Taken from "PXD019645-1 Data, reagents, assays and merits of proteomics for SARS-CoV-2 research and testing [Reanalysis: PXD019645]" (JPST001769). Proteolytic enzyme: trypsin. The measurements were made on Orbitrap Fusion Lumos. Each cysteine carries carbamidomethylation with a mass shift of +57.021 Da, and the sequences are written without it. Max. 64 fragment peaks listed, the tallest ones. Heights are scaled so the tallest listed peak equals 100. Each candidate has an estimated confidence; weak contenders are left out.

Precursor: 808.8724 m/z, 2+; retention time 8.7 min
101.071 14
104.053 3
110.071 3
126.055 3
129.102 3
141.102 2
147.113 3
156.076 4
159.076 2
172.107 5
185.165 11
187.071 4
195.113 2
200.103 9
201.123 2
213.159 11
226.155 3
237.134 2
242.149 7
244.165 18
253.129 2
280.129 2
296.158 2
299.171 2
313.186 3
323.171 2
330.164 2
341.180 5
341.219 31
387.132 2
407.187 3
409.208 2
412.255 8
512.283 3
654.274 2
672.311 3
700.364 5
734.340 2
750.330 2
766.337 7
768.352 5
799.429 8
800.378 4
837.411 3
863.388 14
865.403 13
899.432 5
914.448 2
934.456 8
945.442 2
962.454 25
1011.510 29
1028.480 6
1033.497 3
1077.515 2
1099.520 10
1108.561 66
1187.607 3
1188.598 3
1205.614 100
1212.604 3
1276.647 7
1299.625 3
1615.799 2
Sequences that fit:
- GEMSLAEVQCHLDK 90%
Modifications: only the fixed ones; Calculated mass: 1615.7334 Da; Share of listed intensity explained: 14%; Backbone bonds with an ion: 10 of 13; Observed mass: 1615.730 Da; Residues the ladder does not order: G1-E2, H11-D13
Labelled peaks:
y1+ 147.113
y4+ 512.283
y5+ 672.311
y6+ 800.378
y7+ 899.432
y8+ 1028.480
y9+ 1099.520
y10+ 1212.604
y11+ 1299.625
b2+ 187.071
b9+ 945.442
y1-H2O+ 129.102
b4-H2O+ 387.132
a2+ 159.076
imm. Q 101.071
imm. M 104.053
imm. H 110.071
Likely also present: VLQAPPPDVGNGEVPK, 2+, precursor 808.94. Ions: b2+ 213.159, y2+ 244.165, b3+ 341.219, b4+ 412.255, y7+ 700.364, y8+ 799.429, y10+ 1011.510, y11+ 1108.561, y12+ 1205.614, y13+ 1276.647